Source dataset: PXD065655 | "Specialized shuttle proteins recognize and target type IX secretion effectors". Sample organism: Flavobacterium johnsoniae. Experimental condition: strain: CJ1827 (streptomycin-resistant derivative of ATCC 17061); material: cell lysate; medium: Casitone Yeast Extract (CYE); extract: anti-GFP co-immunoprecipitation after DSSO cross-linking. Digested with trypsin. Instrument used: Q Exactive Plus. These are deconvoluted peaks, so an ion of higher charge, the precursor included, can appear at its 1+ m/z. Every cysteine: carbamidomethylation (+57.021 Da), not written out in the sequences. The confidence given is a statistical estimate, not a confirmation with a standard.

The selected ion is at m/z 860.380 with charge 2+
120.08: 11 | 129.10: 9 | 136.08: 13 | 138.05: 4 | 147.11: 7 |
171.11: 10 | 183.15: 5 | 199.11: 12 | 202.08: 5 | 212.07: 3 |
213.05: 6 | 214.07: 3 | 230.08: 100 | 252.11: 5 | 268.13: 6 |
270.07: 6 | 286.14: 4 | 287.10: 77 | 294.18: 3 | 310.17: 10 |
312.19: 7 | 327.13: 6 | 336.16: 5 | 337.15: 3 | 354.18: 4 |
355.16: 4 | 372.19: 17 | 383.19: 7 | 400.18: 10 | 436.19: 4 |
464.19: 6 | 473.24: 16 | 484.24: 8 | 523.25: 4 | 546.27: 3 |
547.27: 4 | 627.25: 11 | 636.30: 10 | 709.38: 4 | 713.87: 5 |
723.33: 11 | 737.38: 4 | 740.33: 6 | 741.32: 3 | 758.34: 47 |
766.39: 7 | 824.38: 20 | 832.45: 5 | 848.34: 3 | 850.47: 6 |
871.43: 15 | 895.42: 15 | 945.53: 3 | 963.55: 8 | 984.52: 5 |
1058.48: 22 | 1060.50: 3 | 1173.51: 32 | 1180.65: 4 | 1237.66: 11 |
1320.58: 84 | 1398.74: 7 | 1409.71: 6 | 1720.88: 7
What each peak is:
ion	m/z
b2	230.08
y10	1320.58
b3	287.10
y9	1173.51
y8	1058.48
y6	824.38
a4	372.19
y3	473.24
y7	895.42
imm Y	136.08
imm F	120.08
y5	723.33
b4	400.18
int GI	171.11
y4	636.30
y2	310.17
y1-H2O	129.10
y1	147.11
b2-NH3	213.05
b3-NH3	270.07
int YY	327.13
a2	202.08
int DGI	286.14
b2-H2O	212.07
Plausible peptides: {"NDGIFDYATSYYYK": "almost certain"}
Modifications: none | Theoretical neutral mass: 1718.7464 Da | Share of listed intensity explained: 65% | Cleavages seen: 12 of 13 | Source protein: Carboxyl-terminal processing protease (SAMN05444388_108149, A0A1M5RHQ0) | Location: 404-417 | Taxon: Flavobacterium johnsoniae | Observed mass: 1718.745 Da | Residues whose order the peaks leave open: N1-D2